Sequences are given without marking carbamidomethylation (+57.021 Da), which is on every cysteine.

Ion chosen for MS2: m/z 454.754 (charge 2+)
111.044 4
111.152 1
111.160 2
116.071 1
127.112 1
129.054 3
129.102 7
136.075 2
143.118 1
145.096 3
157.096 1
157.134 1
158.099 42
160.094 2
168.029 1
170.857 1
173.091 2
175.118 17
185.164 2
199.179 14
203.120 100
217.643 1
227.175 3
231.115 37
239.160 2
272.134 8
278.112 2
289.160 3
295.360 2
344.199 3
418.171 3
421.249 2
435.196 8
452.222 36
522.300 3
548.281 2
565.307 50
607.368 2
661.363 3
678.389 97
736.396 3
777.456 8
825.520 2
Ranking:
1) MVIIYNR: 99%
Modified residues: none
Monoisotopic mass: 907.4950 Da
Explained intensity: 80%
Protein: Heparan sulfate 2-O-sulfotransferase 1 (HS2ST1, Q7LGA3)
Position in protein: 74-80
Species: Homo sapiens
Neutral mass: 907.493 Da
Order taken from the database: none
Interpreted peaks: {"136.075": "immonium Y", "175.118": "y1", "199.179": "int(II-CO)", "203.120": "a2", "227.175": "int(II)", "231.115": "b2", "272.134": "y2-NH3", "278.112": "int(YN)", "289.160": "y2", "344.199": "b3", "435.196": "y3-NH3", "452.222": "y3", "548.281": "y4-NH3", "565.307": "y4", "661.363": "y5-NH3", "678.389": "y5", "777.456": "y6"}

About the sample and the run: Species: Homo sapiens. The peptide ions were fragmented by HCD.